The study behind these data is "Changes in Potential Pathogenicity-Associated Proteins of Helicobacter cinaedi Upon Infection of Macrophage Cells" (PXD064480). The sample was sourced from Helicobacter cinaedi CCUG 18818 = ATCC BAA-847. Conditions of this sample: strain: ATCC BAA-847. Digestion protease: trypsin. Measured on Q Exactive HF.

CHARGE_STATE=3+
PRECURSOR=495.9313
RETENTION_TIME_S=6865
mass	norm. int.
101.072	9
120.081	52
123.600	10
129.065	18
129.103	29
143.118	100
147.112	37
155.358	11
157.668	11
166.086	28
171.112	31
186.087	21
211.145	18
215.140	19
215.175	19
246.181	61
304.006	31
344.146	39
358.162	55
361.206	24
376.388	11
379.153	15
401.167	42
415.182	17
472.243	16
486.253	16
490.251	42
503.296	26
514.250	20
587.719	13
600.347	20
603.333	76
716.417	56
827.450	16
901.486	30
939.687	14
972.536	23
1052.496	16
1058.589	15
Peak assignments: 101.07 [immonium Q]; 129.07 [internal AG]; 129.10 [y_1-H2O]; 143.12 [a_2]; 147.11 [y_1]; 171.11 [b_2]; 186.09 [internal GQ]; 246.18 [y_2]; 344.15 [internal DDI]; 358.16 [internal LED]; 361.21 [y_3]; 401.17 [b_4]; 415.18 [internal DDIA]; 472.24 [y_4-H2O]; 486.25 [a_5]; 490.25 [y_4]; 514.25 [b_5]; 603.33 [y_5]; 716.42 [y_6]; 827.45 [y_7-NH3]; 972.54 [y_9]
Putative peptide: AVDDIAGQILEDVK
Estimated confidence: 0.99
Other possibilities: nothing close
Chemical formula: C64H108N16O24; Precursor error: -0.1 ppm; Share of listed intensity explained: 67%; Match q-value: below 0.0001; Measured neutral mass: 1484.772 Da; Order taken from the database: A1-V2, A6-Q8